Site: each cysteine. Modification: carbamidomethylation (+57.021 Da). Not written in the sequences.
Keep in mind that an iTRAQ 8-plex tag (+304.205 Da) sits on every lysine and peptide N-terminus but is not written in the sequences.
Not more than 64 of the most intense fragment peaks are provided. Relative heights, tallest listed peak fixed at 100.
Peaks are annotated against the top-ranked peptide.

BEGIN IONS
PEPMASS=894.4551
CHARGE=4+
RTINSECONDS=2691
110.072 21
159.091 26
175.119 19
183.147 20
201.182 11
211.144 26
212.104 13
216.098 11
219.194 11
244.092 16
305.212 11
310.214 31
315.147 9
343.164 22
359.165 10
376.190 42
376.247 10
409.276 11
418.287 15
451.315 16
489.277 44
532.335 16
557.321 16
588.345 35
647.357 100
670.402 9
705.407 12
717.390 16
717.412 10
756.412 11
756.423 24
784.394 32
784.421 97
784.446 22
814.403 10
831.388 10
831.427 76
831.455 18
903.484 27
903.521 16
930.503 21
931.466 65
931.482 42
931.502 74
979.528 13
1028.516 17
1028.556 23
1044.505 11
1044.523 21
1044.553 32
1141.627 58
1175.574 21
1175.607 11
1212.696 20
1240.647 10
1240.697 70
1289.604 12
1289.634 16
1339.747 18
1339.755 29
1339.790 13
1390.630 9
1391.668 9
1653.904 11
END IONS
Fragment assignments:
175.119 → y1 +R
376.190 → y3 +SN
489.277 → y4 +I
588.345 → y5 +V
717.390 → y6 +E
831.427 → y7 +N
930.503 → y8 +V
1044.553 → y9 +N
1175.574 → y10 +M
1289.634 → y11 +N
532.335 → b2 +LN
647.357 → b3 +D
784.421 → b4 +H
931.502 → b5 +F
1028.556 → b6 +P
1141.627 → b7 +L
1240.697 → b8 +V
1339.755 → b9 +V
1653.904 → b11 +WQ
359.165 → y3-NH3
814.403 → y7-NH3
1212.696 → a8
183.147 → internal PL-CO
211.144 → internal PL
216.098 → internal TN
244.092 → internal NE
310.214 → internal PLV
315.147 → internal WQ
110.072 → Imm-H
159.091 → Imm-W
305.212 → tag ion
Proposed sequence: LNDHFPLVVWQTGSGTQTNMNVNEVISNR (99%)
Modifications: only the fixed ones | Elemental formula: C148[13C]7H244N45[15N]O49S | Theoretical neutral mass: 3573.7941 Da | Error: -0.8 ppm | Explained intensity: 64% | Cleavages seen: 19 of 28 | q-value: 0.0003 | Organism: Felis catus | Residues whose order the peaks leave open: L1-N2, W10-Q11, T12-T18, S27-N28

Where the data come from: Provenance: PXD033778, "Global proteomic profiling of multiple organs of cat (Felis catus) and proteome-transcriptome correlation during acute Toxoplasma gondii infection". Organism: Felis catus. Experimental condition: time: 7 days post-infection. Peptides were generated by digestion with trypsin. Which instrument? TripleTOF 5600.